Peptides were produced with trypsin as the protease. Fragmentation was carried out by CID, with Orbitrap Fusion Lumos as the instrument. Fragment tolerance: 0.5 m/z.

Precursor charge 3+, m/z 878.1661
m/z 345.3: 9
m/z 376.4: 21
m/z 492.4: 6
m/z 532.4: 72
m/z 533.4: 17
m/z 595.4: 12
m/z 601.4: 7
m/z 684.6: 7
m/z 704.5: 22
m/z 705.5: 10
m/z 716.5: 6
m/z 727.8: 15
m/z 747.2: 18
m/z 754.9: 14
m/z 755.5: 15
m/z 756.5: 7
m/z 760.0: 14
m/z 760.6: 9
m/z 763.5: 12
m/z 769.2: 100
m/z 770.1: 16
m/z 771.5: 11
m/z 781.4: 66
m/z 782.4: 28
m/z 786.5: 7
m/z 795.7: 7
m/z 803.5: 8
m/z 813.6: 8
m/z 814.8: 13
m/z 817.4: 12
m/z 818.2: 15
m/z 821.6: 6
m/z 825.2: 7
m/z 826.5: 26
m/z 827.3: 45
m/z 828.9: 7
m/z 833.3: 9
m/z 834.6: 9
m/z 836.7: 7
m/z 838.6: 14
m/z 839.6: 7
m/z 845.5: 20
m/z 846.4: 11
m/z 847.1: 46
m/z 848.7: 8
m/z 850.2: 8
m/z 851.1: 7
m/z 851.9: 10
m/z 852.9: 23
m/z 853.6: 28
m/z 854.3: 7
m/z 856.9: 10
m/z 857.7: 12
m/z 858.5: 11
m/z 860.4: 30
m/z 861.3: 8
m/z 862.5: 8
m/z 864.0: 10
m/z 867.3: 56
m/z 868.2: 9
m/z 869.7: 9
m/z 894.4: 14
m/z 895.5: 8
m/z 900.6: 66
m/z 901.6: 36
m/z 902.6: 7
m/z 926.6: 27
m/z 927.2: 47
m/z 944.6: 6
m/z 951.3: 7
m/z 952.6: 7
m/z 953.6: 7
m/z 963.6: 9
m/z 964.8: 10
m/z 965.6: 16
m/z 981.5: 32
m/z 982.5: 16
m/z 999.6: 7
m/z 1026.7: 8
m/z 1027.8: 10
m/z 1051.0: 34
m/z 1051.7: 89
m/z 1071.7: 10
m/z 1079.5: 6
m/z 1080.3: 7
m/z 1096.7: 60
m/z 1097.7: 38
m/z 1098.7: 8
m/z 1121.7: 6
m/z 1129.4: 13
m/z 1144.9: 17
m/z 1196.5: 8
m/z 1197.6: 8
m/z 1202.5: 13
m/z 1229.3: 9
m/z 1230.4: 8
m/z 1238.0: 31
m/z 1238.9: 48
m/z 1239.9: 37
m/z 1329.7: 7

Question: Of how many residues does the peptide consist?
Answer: The peptide has 19 residues.

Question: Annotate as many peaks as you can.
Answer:
376.4 → y1+ +K(+229.16)
532.4 → y3+ +GV
704.5 → y5+ +GD
803.5 → y6+ +V
900.6 → y7+ +P
999.6 → y8+ +V
1096.7 → y9+ +P
727.8 → y10++ +K(+229.16)
826.5 → y12++ +PT
926.6 → y14++ +LS
1027.8 → y16++ +SD
1144.9 → y18++ +FS
345.3 → b1+ +(+229.16)-D
492.4 → b2+ +F
781.4 → b5+ +SSD
894.4 → b6+ +L
981.5 → b7+ +S
769.2 → b10++ +PTK(+229.16)
867.3 → b12++ +PV
1051.0 → b16++
1129.4 → b18++ +GV
786.5 → y6-NH3+
760.0 → b10-H2O++
763.5 → b5-H2O+ or y18+++
533.4 → y3+ 13C
705.5 → y5+ 13C
782.4 → b5+ 13C
895.5 → b6+ 13C
901.6 → y7+ 13C
982.5 → b7+ 13C
1097.7 → y9+ 13C

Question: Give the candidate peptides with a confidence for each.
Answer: (+229.16)-DFSSDLSPTK(+229.16)PVPVGDGVK(+229.16) [almost certain, 99%]

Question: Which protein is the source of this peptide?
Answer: T-box transcription factor TBX15 (Tbx15, O70306), residues 250 to 268.

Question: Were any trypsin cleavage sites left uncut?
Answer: Count: 0.